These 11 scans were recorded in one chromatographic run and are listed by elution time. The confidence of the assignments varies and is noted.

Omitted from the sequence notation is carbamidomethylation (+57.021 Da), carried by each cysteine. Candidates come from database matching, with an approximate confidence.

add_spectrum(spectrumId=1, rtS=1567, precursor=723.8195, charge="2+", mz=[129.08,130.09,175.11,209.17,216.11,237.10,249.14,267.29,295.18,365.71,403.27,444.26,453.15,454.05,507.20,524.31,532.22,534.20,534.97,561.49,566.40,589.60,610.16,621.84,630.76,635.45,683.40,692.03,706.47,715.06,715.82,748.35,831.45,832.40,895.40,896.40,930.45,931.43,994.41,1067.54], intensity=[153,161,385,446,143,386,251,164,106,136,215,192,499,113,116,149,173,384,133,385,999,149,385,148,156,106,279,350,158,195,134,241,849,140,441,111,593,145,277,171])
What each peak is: 175.11 y1+ | 403.27 y3+ | 532.22 y4+ | 748.35 y6+ | 895.40 y7+ | 994.41 y8+ | 566.40 y9++ | 630.76 y10++ | 453.15 b3+ | 365.71 y6-H2O++ | 621.84 y10-H2O++ | 534.20 b4-H2O+ | 524.31 a4+ | 715.06 precursor-H2O++ | 454.05 b3+ 13C | 896.40 y7+ 13C
Likeliest peptide: WEHVM[+15.9949]SEEVER
Certainty: high, 99%
Other possibilities: none

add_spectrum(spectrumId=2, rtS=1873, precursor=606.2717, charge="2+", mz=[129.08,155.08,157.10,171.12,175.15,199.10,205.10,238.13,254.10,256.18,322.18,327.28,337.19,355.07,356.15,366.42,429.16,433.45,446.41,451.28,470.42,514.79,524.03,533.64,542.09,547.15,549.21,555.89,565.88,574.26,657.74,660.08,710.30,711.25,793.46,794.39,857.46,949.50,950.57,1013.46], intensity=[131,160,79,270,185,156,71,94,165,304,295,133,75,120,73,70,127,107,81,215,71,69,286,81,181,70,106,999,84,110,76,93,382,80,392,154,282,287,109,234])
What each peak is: 175.15 y1+ | 322.18 y2+ | 451.28 y3+ | 710.30 y6+ | 857.46 y7+ | 429.16 y7++ | 1013.46 y9+ | 555.89 y10++ | 199.10 b2+ | 256.18 b3+ | 355.07 b4+ | 157.10 y1-H2O+ | 549.21 y4-NH3+ | 238.13 b3-H2O+ | 337.19 b4-H2O+ | 171.12 a2+ | 327.28 y5++ or a4+ | 711.25 y6+ 13C
Likeliest peptide: TPGVM[+15.9949]GSDEFR
Certainty: high, 99%
Other possibilities: none

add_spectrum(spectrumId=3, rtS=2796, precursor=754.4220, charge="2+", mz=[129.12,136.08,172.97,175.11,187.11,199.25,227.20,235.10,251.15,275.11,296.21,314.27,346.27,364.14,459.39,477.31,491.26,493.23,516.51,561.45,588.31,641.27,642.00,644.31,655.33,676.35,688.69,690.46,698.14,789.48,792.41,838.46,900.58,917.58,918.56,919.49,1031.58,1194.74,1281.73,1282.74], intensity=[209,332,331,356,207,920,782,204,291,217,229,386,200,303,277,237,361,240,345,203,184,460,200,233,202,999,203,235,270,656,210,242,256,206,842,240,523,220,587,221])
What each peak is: 275.11 y3+ | 491.26 y5+ | 676.35 y7+ | 789.48 y8+ | 918.56 y9+ | 1031.58 y10+ | 516.51 y10++ | 1194.74 y11+ | 1281.73 y12+ | 641.27 y12++ | 698.14 y13++ | 227.20 b2+ | 314.27 b3+ | 477.31 b4+ | 129.12 y1-H2O+ | 900.58 y9-H2O+ | 296.21 b3-H2O+ | 459.39 b4-H2O+ | 199.25 a2+ | 136.08 Y immonium | 919.49 y9+ 13C | 1282.74 y12+ 13C
Likeliest peptide: ILSYIEIGKSEGAK
Certainty: high, 99%
Other possibilities: none

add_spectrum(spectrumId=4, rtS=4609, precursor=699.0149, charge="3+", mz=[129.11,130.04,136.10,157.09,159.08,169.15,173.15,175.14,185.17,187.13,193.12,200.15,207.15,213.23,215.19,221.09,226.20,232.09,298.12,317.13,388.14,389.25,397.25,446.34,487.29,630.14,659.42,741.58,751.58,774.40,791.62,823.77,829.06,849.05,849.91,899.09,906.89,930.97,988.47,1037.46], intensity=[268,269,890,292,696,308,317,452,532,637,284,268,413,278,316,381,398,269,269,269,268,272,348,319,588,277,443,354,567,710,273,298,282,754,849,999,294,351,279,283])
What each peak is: 175.14 y1+ | 317.13 y3+ | 487.29 y5+ | 659.42 y7+ | 774.40 y8+ | 988.47 y10+ | 187.13 b2+ | 157.09 y1-H2O+ | 169.15 b2-H2O+ | 159.08 a2+ | 388.14 y4+ or y8++ | 136.10 Y immonium
Likeliest peptide: SVSEYNLATAADVDTAVAAAR
Certainty: fairly high, 90%
Other possibilities: none

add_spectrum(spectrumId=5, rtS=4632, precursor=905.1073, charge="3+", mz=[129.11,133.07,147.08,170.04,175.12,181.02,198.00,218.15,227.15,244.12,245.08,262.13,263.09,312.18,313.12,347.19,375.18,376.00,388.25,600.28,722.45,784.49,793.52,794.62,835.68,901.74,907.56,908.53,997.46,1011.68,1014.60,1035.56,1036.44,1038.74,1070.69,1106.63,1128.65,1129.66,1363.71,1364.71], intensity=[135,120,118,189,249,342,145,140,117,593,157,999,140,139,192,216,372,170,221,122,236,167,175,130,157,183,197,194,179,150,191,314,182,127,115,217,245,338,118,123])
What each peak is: 147.08 y1+ | 218.15 y2+ | 388.25 y4+ | 600.28 y6+ | 1014.60 y11+ | 1128.65 y12+ | 1070.69 y20++ | 262.13 b2+ | 375.18 b3+ | 793.52 b13++ | 907.56 b16++ | 129.11 y1-H2O+ | 244.12 b2-H2O+ | 784.49 b13-H2O++ | 347.19 a3+ | 997.46 y19++ or y11-NH3+
Likeliest peptide: NM[+15.9949]IQAFFLDM[+15.9949]QTINGGGSRPDGIAK
Certainty: fairly high, 90%
Other possibilities: none

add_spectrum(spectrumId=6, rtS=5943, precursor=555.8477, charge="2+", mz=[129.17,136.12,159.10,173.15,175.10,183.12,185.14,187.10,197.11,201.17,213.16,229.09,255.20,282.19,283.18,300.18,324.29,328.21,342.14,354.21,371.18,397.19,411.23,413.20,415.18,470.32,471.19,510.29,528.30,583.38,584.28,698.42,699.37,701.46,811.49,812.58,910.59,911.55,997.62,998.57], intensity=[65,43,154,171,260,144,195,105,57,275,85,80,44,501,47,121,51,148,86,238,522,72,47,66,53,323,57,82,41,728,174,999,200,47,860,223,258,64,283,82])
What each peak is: 175.10 y1+ | 371.18 y3+ | 470.32 y4+ | 583.38 y5+ | 698.42 y6+ | 811.49 y7+ | 910.59 y8+ | 997.62 y9+ | 201.17 b2+ | 300.18 b3+ | 413.20 b4+ | 528.30 b5+ | 354.21 y3-NH3+ | 183.12 b2-H2O+ | 282.19 b3-H2O+ | 510.29 b5-H2O+ | 173.15 a2+ | 471.19 y4+ 13C | 584.28 y5+ 13C | 699.37 y6+ 13C | 812.58 y7+ 13C | 911.55 y8+ 13C | 998.57 y9+ 13C
Likeliest peptide: LSVLDLVPVR
Certainty: high, 99%
Other possibilities: none

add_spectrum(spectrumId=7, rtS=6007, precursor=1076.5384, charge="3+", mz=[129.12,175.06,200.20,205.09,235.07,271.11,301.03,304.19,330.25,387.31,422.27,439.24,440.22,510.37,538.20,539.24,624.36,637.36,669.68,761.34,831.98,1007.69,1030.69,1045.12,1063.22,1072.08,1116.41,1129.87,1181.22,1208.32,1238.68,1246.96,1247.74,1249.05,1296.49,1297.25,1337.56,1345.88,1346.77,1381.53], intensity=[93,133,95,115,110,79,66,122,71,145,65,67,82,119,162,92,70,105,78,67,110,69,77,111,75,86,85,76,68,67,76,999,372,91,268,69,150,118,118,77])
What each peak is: 175.06 y1+ | 387.31 y3+ | 1007.69 y17++ | 1072.08 y18++ | 1129.87 y19++ | 1246.96 y21++ | 1296.49 y22++ | 1345.88 y23++ | 1381.53 y24++ | 205.09 b2+ | 304.19 b3+ | 637.36 b6+ | 1063.22 y18-H2O++ | 439.24 a4+ | 510.37 a5+ | 538.20 b5+ or y14+++ | 1249.05 b22-NH3++ or b22-H2O++
Likeliest peptide: GFVYAVVPHDEWSEARPEEVESIVDIVR
Certainty: fairly high, 90%
Other possibilities: none

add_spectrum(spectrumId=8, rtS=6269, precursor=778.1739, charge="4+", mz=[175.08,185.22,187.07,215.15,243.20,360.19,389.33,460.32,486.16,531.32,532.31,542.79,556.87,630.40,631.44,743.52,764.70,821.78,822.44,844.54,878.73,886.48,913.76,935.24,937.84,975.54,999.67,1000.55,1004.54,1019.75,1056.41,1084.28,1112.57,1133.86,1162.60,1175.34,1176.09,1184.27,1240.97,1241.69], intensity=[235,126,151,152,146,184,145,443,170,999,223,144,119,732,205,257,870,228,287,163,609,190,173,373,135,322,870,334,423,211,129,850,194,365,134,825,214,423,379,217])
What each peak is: 175.08 y1+ | 389.33 y3+ | 460.32 y4+ | 531.32 y5+ | 630.40 y6+ | 743.52 y7+ | 844.54 y8+ | 764.70 y14++ | 878.73 y16++ | 935.24 y17++ | 999.67 y18++ | 1056.41 y19++ | 937.84 y25+++ | 975.54 y26+++ | 1004.54 y27+++ | 187.07 b2+ | 486.16 b5+ | 886.48 b8+ | 1112.57 b10+ | 556.87 b10++ | 1241.69 b11+ | 913.76 b16++ | 1019.75 b18++ | 1084.28 b19++ | 1133.86 b20++ | 1184.27 b21++ | 1240.97 b22++ | 1175.34 b21-H2O++ | 532.31 y5+ 13C | 631.44 y6+ 13C
Likeliest peptide: VSLGERDELIELLDSRPDEVTLVAALTR
Certainty: high, 99%
Other possibilities: none

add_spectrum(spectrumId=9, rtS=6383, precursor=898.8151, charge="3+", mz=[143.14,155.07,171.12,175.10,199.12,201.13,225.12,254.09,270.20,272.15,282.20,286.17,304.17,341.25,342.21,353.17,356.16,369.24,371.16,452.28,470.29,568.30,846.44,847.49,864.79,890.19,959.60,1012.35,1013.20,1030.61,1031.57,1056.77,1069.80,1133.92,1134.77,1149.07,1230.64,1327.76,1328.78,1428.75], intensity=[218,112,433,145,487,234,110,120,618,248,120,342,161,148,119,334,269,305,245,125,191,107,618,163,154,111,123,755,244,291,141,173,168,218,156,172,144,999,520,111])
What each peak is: 175.10 y1+ | 304.17 y2+ | 1012.35 y19++ | 1069.80 y20++ | 1149.07 y22++ | 171.12 b2+ | 286.17 b3+ | 143.14 a2+ | 371.16 a4+
Likeliest peptide: GLDLSADPIALTAALVDIPSVSRDER
Certainty: fairly high, 90%
Other possibilities: none

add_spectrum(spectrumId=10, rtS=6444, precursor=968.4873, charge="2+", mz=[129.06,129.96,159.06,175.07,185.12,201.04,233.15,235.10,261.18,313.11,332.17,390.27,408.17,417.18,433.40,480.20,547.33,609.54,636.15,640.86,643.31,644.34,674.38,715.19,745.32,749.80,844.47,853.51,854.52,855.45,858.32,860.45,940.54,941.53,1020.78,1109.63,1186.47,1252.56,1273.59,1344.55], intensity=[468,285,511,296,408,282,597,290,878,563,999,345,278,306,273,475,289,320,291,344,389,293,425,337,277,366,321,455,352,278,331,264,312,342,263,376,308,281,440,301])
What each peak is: 175.07 y1+ | 715.19 y5+ | 844.47 y6+ | 1186.47 y9+ | 1273.59 y10+ | 1344.55 y11+ | 261.18 b2+ | 332.17 b3+ | 233.15 a2+
Likeliest peptide: FLAIFASNLDEFYMVR
Certainty: high, 99%
Other possibilities: none

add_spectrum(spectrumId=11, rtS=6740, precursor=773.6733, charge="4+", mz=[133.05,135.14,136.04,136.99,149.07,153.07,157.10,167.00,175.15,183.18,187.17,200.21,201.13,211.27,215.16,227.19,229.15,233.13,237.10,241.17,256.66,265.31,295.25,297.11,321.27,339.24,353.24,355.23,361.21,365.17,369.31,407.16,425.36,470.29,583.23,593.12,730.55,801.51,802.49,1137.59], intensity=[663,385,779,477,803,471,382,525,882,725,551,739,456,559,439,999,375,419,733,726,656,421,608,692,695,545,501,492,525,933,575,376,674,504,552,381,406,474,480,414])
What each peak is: 175.15 y1+ | 470.29 y4+ | 583.23 y5+ | 730.55 y6+ | 801.51 y7+ | 157.10 y1-H2O+ | 355.23 y3-H2O+ | 136.04 Y immonium
Likeliest peptide: SAQQPTIIYTLTDEAPLLATYAFLPVVR
Certainty: low, 60%
Other possibilities: none

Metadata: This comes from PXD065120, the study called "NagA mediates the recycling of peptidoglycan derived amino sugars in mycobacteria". The sample material stems from Mycolicibacterium smegmatis. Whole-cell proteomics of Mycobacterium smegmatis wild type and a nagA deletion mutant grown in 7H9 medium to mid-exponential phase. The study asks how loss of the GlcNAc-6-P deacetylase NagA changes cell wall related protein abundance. Sample details: material: whole cells; medium: Middlebrook 7H9; time: mid-exponential phase (OD600 0.8); genotype: nagA deletion mutant. Protein digestion was performed with trypsin. Mass spectrometer used: Orbitrap Fusion. Fragment tolerance: 0.5 m/z.